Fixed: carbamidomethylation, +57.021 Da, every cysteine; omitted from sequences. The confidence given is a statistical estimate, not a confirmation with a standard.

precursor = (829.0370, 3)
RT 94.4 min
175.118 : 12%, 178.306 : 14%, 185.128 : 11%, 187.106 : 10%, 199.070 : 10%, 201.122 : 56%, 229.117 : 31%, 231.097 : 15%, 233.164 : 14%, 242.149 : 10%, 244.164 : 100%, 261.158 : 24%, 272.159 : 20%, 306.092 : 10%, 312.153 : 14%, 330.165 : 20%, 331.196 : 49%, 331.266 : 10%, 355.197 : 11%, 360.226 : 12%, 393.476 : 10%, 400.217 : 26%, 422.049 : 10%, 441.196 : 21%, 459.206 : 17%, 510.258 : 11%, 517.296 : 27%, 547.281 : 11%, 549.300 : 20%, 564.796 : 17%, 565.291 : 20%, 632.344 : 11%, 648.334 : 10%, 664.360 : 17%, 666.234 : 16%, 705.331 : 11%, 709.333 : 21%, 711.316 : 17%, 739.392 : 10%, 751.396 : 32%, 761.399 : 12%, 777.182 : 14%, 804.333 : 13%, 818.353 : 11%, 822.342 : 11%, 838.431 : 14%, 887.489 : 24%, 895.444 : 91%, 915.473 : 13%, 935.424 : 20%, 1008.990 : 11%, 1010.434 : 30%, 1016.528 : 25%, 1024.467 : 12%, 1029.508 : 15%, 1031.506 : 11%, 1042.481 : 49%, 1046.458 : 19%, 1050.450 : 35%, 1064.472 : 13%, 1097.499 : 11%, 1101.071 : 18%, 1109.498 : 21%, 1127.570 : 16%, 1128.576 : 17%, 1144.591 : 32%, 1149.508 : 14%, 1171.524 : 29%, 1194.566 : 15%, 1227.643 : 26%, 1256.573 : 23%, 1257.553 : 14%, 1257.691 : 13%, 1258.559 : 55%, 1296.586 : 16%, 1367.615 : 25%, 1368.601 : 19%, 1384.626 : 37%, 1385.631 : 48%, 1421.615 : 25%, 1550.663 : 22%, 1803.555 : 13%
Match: DLTEFSELEYSEM(+15.99)GSSFSVSPK, 0.99
Modifications: oxidation on M13 | Formula: C108H161N23O42S | Error: +0.1 ppm | Explained intensity: 46% | Bonds covered: 16 of 21 | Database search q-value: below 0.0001 | Source protein: Reticulon-4 (RTN4, Q9NQC3) | Location: 288-309 | Organism: Homo sapiens
Annotation: 187.106 SV internal | 201.122 a2 | 229.117 b2 | 231.097 TE internal | 244.164 y2 | 312.153 b3-H2O | 330.165 b3 | 331.196 y3 | 441.196 b4-H2O | 459.206 b4 | 517.296 y5 | 664.360 y6 | 711.316 y13(2+) | 751.396 y7 | 804.333 b7-H2O | 822.342 b7 | 838.431 y8 | 895.444 y9 | 935.424 b8 | 1024.467 y10-H2O | 1042.481 y10 | 1046.458 b9-H2O | 1064.472 b9 | 1171.524 y11 | 1258.559 y12 | 1421.615 y13 | 1550.663 y14

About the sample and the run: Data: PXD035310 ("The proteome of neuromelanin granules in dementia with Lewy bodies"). The sample material stems from Homo sapiens. Protease: trypsin. Peptides were fragmented with HCD and the spectra were recorded on Orbitrap Fusion Lumos.